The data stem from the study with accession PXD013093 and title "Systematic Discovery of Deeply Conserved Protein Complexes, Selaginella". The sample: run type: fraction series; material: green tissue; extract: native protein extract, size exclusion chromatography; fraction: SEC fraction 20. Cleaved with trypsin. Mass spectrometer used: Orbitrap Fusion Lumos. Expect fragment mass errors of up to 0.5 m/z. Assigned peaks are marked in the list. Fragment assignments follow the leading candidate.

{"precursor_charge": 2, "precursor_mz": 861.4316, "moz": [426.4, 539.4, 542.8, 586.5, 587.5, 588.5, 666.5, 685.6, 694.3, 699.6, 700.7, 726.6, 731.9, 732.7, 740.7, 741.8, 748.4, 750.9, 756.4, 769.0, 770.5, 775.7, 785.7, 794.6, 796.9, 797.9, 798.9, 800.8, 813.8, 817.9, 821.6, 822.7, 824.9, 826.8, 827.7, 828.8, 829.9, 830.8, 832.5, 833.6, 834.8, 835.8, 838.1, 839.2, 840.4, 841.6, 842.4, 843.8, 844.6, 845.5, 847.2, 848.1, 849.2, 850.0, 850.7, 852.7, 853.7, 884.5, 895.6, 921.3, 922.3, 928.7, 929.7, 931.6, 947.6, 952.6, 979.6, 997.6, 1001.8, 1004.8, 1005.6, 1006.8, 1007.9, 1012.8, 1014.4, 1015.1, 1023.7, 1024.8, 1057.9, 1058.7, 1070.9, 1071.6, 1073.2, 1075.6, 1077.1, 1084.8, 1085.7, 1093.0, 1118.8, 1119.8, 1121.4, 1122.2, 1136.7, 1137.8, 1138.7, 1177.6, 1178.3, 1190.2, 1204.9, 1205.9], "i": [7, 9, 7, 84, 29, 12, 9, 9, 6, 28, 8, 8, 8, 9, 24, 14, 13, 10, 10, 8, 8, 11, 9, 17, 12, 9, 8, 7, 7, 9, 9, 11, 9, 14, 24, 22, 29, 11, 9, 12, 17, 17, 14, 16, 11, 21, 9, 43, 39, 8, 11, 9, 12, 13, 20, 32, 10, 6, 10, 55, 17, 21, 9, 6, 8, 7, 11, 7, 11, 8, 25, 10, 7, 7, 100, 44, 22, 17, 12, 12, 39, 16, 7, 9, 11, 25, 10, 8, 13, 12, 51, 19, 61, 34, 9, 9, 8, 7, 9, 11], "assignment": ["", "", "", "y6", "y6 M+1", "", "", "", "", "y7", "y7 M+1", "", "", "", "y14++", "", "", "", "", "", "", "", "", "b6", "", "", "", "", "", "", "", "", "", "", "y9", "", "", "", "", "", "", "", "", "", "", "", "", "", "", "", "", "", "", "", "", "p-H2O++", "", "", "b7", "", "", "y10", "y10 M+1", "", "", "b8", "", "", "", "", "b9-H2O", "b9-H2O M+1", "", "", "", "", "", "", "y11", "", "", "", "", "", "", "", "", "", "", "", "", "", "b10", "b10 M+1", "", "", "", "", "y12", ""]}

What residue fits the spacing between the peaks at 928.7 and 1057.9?
The gap equals 129.2 and corresponds to glutamate (E), which has a residue mass of 129.0.

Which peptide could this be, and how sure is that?
  LEQM(ox)FETGALPAAATR [secure]

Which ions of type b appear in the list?
b6, b7, b8 and b10.